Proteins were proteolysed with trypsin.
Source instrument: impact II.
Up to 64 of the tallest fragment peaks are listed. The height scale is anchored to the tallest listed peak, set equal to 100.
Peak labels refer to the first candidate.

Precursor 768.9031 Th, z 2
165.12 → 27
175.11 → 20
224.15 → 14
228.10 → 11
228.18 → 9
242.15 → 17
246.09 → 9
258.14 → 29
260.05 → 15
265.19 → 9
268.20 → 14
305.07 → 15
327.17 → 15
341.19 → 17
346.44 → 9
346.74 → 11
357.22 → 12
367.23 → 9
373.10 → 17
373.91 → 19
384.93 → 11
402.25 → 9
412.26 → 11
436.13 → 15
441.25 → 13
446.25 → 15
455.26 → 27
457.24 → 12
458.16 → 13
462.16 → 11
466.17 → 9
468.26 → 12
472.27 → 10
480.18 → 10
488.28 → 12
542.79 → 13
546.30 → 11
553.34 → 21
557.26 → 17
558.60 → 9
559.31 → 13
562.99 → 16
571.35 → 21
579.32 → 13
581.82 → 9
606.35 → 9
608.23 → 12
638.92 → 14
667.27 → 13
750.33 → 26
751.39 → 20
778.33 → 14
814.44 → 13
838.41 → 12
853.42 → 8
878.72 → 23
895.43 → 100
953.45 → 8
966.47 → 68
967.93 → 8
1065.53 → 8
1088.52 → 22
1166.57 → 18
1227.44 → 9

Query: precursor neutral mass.
From (m/z − 1.00728) × 2 we get 1535.792 Da.

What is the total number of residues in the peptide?
It contains 15 residues.

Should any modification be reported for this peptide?
No, none to report.

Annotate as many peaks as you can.
ion	m/z
y4	579.32
y7	838.41
y8	895.43
y9	966.47
y10	1065.53
y11	1166.57
b3	258.14
b5	472.27
b6	571.35
b9	814.44
b6-H2O	553.34

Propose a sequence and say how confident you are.
#1 SGLLTVAGDGSYQLR (confidence 99%)

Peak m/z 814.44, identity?
At m/z 814.44 the ion is b9, which denotes the first 9 residues (SGLLTVAGD), charge 1+.

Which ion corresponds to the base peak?
The ion at m/z 895.43 is y8, corresponding to the last 8 residues (GDGSYQLR), charge 1+.

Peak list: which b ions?
b3, b5, b6 and b9.